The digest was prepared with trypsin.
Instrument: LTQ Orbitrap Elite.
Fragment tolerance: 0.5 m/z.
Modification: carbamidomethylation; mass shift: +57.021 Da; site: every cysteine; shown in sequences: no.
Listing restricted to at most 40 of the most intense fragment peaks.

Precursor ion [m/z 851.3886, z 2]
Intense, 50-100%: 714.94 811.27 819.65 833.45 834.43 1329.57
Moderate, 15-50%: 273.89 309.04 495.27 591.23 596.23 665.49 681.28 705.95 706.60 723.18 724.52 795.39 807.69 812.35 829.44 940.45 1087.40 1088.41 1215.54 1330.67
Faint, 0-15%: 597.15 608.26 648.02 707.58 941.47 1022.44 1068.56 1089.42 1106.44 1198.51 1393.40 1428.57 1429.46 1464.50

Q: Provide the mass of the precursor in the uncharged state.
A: Neutral mass: 1700.763 Da; formula: (m/z − 1.00728) × 2.

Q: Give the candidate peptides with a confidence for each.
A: SWVNQM[Oxidation]ESQTGEASK[Label:2H(4)]
Chance of being right: 0.99

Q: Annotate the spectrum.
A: y3+ at 309.04, y5+ at 495.27, y6+ at 596.23, y7+ at 724.52, y8+ at 811.27, y9+ at 940.45, y10+ at 1087.40, y11+ at 1215.54, y11++ at 608.26, y12+ at 1329.57, y12++ at 665.49, y13+ at 1428.57, y13++ at 714.94, b2+ at 273.89, b9+ at 1106.44, b12+ at 1393.40, b13+ at 1464.50, y11-NH3+ at 1198.51, y13-H2O++ at 705.95, y6+ isotope at 597.15, y8+ isotope at 812.35, y9+ isotope at 941.47, y12+ isotope at 1330.67, y13+ isotope at 1429.46